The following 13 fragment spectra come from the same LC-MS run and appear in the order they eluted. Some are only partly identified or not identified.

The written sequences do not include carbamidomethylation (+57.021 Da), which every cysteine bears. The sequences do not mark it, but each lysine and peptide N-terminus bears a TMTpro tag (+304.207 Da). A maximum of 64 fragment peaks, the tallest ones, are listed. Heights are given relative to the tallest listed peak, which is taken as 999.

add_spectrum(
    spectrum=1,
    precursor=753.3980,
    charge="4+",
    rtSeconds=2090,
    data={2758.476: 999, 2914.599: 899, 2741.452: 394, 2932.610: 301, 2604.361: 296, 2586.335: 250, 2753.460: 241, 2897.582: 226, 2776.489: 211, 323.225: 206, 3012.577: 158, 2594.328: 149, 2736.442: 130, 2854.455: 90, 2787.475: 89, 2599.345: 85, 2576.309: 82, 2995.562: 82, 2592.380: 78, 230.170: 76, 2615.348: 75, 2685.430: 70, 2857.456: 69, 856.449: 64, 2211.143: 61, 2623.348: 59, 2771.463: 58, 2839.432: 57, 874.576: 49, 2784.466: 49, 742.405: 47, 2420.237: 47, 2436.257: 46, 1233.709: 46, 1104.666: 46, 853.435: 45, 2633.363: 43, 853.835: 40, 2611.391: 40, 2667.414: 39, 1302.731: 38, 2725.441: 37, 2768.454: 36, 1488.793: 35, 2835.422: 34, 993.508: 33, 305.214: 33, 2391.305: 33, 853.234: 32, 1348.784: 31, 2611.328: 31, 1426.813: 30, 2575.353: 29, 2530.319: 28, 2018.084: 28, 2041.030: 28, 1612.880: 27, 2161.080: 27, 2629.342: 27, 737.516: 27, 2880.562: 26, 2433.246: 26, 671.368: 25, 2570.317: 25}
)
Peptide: no reliable match

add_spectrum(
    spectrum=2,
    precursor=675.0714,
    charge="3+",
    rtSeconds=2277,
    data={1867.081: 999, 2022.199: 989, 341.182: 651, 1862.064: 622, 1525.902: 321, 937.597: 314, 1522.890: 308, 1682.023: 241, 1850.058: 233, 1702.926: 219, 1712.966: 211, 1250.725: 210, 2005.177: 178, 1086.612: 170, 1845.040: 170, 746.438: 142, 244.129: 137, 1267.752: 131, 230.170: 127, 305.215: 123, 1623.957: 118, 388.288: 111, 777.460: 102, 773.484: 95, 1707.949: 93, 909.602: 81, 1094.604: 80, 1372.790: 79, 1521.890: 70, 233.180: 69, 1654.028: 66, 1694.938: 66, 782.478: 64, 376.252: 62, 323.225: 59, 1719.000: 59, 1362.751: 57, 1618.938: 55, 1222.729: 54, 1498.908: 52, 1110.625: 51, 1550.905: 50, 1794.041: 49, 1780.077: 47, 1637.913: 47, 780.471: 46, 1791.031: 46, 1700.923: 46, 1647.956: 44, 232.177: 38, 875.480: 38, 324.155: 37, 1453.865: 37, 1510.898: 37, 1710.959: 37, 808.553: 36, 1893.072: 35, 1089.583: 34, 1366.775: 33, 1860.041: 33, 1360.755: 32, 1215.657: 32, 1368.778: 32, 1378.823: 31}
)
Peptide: not identified

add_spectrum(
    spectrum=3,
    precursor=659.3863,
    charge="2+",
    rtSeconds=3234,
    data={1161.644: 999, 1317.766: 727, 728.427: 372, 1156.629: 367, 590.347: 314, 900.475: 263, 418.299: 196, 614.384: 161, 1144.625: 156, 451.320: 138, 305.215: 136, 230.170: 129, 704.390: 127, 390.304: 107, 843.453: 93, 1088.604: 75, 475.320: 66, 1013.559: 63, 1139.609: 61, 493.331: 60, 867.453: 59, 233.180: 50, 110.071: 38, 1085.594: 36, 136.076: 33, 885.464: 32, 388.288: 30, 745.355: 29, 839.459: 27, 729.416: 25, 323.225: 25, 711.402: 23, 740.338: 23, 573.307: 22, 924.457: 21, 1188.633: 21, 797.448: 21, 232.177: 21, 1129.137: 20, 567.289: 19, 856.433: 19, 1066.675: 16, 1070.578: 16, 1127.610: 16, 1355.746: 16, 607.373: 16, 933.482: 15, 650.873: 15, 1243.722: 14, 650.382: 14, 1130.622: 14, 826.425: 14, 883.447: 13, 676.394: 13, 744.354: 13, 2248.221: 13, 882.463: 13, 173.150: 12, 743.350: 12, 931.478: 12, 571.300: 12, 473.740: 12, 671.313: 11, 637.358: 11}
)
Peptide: unassigned

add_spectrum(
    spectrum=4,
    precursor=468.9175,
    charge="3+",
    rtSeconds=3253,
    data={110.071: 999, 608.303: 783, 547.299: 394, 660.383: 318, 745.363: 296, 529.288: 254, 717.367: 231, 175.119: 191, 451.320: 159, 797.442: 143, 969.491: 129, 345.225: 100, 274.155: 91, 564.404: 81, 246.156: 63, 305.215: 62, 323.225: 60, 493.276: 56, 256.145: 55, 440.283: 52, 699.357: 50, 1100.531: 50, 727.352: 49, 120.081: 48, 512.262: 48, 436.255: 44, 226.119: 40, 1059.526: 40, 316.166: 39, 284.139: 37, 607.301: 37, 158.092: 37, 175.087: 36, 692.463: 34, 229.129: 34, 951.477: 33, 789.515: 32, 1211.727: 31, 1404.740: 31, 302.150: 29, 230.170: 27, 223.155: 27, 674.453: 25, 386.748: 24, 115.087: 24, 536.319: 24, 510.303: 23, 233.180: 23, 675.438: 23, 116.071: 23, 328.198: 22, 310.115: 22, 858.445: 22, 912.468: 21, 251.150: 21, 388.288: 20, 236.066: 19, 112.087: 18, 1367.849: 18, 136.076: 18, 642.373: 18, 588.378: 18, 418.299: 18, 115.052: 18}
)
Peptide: no confident match

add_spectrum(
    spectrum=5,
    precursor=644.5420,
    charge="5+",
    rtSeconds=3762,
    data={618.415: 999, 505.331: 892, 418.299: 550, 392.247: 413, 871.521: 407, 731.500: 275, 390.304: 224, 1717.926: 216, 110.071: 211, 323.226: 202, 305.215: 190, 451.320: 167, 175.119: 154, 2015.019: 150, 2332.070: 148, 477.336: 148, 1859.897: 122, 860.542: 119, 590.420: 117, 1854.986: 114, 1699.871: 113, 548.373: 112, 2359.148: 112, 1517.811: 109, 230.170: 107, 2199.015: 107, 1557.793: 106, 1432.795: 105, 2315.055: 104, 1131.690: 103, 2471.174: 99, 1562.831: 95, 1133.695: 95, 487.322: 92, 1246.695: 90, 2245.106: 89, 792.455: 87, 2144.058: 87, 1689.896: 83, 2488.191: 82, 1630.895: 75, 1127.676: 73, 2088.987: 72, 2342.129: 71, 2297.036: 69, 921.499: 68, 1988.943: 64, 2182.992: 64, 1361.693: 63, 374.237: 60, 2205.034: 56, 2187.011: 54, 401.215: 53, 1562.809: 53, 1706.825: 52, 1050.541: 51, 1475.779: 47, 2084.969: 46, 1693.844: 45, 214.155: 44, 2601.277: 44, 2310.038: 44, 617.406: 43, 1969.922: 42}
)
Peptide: no peptide assigned

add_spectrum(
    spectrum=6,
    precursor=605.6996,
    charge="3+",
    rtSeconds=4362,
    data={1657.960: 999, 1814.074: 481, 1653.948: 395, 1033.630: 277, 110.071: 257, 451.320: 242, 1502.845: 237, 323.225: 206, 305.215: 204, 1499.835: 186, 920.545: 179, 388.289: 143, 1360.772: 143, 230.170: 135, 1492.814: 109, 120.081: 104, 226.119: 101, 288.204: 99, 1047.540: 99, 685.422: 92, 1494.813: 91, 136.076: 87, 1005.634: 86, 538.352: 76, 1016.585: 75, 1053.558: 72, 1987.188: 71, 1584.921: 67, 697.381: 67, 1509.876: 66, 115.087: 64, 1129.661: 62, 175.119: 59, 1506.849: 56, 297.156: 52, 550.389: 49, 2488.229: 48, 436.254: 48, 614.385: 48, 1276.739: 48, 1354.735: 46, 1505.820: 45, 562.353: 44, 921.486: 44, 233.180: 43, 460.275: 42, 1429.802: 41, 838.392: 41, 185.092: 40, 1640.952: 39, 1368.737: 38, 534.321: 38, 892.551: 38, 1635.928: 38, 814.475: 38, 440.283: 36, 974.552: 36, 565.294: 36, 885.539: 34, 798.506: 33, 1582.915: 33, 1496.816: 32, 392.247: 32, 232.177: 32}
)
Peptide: unknown

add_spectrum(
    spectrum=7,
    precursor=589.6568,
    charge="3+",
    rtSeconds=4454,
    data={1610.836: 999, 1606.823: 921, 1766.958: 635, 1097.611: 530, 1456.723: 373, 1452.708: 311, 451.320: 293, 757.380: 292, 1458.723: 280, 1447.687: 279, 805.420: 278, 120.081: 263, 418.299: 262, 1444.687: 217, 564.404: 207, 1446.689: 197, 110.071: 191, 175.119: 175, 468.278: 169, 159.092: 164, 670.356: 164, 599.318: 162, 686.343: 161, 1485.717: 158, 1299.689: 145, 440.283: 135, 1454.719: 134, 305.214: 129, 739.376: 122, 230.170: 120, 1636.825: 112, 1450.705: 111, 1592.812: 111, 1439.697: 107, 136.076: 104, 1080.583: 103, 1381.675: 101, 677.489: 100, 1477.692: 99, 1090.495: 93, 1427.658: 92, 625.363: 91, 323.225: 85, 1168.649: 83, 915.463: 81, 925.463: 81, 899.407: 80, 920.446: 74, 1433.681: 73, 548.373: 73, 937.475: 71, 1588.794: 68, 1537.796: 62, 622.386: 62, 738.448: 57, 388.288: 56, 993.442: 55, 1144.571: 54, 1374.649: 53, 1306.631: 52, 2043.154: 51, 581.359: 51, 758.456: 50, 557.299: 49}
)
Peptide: unassigned

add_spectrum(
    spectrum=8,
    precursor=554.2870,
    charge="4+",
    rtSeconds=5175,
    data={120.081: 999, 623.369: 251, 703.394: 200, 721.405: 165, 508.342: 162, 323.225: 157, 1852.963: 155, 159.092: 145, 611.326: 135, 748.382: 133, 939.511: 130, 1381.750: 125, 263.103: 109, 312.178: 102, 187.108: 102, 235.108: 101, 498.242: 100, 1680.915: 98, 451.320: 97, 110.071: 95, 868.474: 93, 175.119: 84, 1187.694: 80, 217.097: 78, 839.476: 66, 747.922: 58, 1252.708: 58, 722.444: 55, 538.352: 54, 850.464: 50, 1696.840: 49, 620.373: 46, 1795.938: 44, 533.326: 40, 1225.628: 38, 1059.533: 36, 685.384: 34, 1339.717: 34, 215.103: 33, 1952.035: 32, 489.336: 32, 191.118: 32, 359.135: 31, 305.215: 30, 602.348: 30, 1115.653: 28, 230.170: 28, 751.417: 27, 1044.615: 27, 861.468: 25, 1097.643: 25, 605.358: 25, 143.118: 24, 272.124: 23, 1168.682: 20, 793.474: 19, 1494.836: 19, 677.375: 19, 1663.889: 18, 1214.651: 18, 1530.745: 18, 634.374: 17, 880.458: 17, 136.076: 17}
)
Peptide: FDVGDWLESIHLGEHR
Estimated probability: 0.90
Formula: C94[13C]7H149N25[15N]2O29
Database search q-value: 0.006
Fragment ions: H immonium 110.071; F immonium 120.081; W immonium 159.092; y1 175.119; internal DVG 272.124; whole tag 305.215; y2 312.178; internal GDW 359.135; y4 498.242; y5 611.326; y6 748.382; y7 861.468; y9-H2O 1059.533; y13-H2O 1530.745

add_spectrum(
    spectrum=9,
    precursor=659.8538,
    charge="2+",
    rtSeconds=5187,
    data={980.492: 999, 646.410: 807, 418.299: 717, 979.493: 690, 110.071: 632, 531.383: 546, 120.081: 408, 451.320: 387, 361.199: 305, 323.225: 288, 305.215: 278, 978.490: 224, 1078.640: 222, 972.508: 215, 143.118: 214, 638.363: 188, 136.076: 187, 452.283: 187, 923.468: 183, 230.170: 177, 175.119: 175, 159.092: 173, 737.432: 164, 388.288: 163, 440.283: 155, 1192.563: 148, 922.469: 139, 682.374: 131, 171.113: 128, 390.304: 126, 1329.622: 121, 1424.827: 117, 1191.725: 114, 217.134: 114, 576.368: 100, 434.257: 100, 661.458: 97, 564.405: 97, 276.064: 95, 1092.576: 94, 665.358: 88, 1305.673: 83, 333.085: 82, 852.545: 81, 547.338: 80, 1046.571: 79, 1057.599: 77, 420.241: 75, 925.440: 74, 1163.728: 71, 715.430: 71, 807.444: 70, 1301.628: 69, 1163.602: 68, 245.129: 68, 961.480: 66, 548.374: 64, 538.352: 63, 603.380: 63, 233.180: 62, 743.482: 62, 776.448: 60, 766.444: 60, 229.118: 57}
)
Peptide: no peptide assigned

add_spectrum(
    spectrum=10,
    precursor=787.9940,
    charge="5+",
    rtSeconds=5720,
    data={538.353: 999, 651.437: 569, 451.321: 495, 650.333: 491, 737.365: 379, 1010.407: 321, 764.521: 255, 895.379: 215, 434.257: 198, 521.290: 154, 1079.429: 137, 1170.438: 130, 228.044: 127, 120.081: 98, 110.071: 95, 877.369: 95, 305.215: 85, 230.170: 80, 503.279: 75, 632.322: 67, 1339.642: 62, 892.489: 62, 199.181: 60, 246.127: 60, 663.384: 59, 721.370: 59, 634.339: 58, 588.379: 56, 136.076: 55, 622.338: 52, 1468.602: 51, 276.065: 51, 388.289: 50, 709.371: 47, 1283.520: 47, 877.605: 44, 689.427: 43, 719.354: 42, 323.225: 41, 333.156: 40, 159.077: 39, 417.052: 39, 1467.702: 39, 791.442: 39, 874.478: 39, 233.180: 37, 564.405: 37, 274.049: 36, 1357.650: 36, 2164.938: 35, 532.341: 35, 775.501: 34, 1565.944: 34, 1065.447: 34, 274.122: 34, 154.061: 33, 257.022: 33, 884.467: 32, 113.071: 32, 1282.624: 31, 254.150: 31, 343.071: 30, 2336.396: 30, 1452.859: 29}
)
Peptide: no peptide assigned

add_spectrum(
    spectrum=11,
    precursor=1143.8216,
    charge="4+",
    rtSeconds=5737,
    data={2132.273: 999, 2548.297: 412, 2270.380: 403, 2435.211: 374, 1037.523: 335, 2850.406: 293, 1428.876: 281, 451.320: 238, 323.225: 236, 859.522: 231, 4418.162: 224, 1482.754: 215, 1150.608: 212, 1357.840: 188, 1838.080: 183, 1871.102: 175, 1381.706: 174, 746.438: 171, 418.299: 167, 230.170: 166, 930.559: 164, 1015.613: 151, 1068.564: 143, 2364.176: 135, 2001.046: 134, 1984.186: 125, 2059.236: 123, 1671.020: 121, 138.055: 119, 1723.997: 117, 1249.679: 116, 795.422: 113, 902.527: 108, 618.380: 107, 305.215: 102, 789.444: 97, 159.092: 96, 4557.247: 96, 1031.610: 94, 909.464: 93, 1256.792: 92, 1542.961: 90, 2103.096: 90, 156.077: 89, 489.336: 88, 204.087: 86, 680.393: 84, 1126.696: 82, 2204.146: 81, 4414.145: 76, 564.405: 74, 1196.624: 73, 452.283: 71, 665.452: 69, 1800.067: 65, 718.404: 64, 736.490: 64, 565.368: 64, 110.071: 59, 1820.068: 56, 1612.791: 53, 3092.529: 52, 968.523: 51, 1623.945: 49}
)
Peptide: no reliable match

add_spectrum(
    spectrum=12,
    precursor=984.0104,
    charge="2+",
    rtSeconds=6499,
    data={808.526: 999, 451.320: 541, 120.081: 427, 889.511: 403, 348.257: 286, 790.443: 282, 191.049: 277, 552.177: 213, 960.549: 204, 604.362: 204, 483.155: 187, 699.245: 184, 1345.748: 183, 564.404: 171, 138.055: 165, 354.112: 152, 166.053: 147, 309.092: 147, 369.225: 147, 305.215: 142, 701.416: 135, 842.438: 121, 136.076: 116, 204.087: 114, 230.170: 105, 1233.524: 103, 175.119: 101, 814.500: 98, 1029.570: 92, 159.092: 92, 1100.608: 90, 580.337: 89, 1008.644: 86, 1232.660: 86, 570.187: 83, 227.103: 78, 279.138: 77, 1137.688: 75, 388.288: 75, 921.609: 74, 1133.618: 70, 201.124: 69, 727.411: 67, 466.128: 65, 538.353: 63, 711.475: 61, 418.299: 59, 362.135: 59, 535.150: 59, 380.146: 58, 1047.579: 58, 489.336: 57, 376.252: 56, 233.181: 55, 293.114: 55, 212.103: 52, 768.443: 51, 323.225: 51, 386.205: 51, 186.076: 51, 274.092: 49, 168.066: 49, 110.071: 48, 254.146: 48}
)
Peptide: ALDWVASANLLDDIM(ox)
Estimated probability: 0.99
Formula: C81[13C]7H140N18[15N]2O28S
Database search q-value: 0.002
Fragment ions: W immonium 159.092; y1 166.053; y2 279.138; whole tag 305.215; a1 348.257; b1 376.252; internal SANL 386.205; b2 489.336; b3 604.362; b4 790.443; b5 889.511; b6 960.549; b7-H2O 1029.570; b7 1047.579; b8-H2O 1100.608; b9 1232.660; b10 1345.748

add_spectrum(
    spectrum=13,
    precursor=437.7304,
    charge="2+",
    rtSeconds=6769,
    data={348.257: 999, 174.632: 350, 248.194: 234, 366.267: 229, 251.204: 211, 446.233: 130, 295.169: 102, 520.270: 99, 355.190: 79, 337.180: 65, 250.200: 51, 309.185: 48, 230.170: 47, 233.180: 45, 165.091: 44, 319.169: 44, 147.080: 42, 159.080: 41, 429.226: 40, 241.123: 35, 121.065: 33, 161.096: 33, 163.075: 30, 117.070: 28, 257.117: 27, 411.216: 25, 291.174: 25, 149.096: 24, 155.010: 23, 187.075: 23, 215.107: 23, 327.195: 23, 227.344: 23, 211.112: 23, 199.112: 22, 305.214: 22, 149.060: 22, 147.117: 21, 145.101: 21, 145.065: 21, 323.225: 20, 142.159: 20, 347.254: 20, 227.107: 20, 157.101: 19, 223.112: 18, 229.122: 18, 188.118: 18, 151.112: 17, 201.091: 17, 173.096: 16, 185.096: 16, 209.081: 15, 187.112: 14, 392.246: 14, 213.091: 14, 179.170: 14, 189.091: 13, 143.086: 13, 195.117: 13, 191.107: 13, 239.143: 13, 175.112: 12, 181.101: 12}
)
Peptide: unidentified

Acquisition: Species of origin: Rattus norvegicus. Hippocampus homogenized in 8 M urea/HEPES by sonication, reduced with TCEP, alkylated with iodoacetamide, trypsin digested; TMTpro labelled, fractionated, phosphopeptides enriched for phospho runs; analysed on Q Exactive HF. Experimental condition: material: hippocampus; time: young adult (8 weeks old at start); tmt mix: ethanol gavage and water gavage rats; fraction: 5. The protease here was trypsin. Spectra were acquired on Q Exactive HF.